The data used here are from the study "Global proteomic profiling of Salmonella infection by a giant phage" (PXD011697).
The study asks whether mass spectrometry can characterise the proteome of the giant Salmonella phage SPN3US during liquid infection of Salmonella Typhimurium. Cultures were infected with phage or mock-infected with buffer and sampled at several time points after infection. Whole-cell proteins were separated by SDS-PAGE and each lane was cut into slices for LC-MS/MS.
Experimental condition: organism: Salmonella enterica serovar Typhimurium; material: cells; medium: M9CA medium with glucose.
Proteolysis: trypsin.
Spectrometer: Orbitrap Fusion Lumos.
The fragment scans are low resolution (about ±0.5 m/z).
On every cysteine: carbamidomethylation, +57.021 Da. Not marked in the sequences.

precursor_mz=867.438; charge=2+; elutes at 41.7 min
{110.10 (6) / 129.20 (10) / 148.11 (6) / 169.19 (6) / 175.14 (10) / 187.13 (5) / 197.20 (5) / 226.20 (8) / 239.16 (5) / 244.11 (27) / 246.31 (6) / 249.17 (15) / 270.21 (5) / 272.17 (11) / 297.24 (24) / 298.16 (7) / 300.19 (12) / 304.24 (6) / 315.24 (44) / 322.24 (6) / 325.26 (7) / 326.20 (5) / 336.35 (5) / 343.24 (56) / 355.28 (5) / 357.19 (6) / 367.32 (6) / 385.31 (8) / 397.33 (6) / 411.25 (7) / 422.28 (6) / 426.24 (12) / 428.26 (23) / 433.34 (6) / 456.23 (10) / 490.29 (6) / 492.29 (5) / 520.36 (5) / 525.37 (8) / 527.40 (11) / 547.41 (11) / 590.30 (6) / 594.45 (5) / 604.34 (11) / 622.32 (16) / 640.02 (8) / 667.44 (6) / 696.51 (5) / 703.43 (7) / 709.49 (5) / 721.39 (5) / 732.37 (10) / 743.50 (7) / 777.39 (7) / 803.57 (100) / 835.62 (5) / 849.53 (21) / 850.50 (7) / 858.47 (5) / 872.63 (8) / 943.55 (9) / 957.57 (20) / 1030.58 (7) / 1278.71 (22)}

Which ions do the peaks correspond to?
{"y1 +E": 148.11, "y2 +T": 249.17, "y7": 732.37, "y9 +PK": 957.57, "y12 +PSH": 1278.71, "y12^2": 640.02, "y13^2 +L": 696.51, "b2 +AD": 187.13, "b3 +G": 244.11, "b4 +V": 343.24, "b5 +L": 456.23, "b8 +PSH": 777.39, "b2-H2O": 169.19, "b3-H2O": 226.20, "b4-H2O": 325.26, "b7-H2O": 622.32, "a4": 315.24, "a5": 428.26, "a6": 525.37, "p-H2O^2": 858.47, "Imm-H": 110.10}

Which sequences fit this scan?
- ADGVLPSHPKPVEASTE, 0.99

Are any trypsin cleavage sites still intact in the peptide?
None.

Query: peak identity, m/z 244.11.
m/z 244.11 is assigned as b3, that is, the first 3 residues (ADG), charge 1+.

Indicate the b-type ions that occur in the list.
b2, b3, b4, b5 and b8.

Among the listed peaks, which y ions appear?
y1, y2, y7, y9, y12 and y13.